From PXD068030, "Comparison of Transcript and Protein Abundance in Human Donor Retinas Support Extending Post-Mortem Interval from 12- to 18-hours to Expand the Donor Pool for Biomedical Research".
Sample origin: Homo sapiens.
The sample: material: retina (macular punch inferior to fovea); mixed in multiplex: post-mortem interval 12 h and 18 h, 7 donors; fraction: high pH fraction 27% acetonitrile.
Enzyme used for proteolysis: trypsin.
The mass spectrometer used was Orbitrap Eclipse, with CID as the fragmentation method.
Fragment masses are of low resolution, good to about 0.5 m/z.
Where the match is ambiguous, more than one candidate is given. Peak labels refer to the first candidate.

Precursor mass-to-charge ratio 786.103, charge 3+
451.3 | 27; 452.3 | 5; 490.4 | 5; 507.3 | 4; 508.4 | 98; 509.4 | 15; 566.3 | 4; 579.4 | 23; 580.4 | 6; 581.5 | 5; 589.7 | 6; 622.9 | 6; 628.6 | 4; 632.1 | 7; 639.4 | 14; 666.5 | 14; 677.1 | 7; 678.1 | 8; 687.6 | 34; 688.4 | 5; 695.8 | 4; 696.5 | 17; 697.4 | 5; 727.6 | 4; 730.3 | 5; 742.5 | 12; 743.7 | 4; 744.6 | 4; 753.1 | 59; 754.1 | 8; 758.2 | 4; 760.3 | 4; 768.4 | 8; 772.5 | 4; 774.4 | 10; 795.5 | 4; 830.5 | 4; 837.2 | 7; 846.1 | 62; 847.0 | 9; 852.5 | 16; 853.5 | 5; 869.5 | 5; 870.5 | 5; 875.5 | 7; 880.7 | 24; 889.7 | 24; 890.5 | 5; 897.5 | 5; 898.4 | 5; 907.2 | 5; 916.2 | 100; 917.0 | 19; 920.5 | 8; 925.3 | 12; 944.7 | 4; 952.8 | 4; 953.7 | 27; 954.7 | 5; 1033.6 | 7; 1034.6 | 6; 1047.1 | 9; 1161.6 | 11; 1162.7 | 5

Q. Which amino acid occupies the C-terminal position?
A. Lysine, written K.

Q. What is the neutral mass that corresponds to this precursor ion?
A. 2355.287 Da, i.e. (m/z − 1.00728) × 3.

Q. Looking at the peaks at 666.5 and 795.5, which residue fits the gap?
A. Here the gap is 129.0, a match for glutamate (E) with its residue mass of 129.0.

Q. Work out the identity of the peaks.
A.
916.2 b14-H2O++
508.4 y2
846.1 b12++
753.1 b10++
687.6 b9-H2O++
953.7 b15++
451.3 y1
880.7 b13-H2O++
889.7 b13++
579.4 y3
696.5 b9++
852.5 y6
509.4 y2 13C
666.5 y4
925.3 b14++
1161.6 b7
920.5 b5
1033.6 b6
580.4 y3 13C
1034.6 b6 13C
1162.7 b7 13C
452.3 y1 13C
490.4 y2-H2O
853.5 y6 13C
795.5 y5

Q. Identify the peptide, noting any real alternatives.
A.
1) [+304.2071]-EIMEILQTELGESAGK[+304.2071], probability 0.99

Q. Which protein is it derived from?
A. GRIP and coiled-coil domain-containing protein 2 (GCC2, Q8IWJ2), residues 485 to 500.